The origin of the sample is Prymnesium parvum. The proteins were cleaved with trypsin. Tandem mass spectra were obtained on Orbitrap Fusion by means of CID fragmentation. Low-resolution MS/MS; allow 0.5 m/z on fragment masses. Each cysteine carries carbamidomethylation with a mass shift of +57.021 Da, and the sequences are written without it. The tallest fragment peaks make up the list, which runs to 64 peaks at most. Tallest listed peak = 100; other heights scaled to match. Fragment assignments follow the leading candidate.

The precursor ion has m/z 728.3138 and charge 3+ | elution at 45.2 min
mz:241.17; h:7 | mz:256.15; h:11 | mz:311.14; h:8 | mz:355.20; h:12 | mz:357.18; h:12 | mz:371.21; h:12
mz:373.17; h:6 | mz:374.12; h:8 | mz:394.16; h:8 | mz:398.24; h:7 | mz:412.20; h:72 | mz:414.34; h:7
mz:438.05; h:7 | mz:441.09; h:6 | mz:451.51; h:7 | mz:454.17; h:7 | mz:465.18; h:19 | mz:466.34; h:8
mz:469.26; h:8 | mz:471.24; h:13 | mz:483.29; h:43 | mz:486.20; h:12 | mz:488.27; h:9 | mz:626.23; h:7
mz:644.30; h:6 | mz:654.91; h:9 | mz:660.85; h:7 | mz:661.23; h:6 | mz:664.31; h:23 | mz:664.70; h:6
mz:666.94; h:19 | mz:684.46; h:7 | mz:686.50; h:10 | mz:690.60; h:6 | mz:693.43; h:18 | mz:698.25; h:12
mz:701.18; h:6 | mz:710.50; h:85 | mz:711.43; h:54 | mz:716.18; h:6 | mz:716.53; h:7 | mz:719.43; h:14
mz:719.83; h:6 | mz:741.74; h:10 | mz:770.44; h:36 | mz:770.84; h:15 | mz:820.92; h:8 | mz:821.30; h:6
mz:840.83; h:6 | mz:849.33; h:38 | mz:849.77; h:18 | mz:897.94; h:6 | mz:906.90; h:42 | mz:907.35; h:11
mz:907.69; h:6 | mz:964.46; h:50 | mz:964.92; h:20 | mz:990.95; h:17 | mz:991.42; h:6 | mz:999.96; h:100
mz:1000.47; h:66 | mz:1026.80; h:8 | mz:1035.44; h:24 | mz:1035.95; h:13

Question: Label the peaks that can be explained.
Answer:
| m/z | ion |
|---|---|
| 311.14 | y6^2 |
| 698.25 | y13^2 |
| 741.74 | y14^2 +S |
| 770.44 | y15^2 +G |
| 820.92 | y16^2 +T |
| 849.33 | y17^2 +G |
| 906.90 | y18^2 +D |
| 964.46 | y19^2 +D |
| 999.96 | y20^2 +A |
| 1035.44 | y21^2 +A |
| 256.15 | b3 +IAA |
| 371.21 | b4 +D |
| 486.20 | b5 +D |
| 644.30 | b7 +GT |
| 701.18 | b8 +G |
| 897.94 | y18-H2O^2 |
| 990.95 | y20-H2O^2 |
| 626.23 | b7-H2O |

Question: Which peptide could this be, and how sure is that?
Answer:
- IAADDGTGSENSYGHSGFGQGR, probability 0.99

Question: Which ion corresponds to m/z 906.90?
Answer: m/z 906.90 is due to y18^2, that is, the last 18 residues (DGTGSENSYGHSGFGQGR), charge 2+.

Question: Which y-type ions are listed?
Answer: y6, y13, y14, y15, y16, y17, y18, y19, y20 and y21.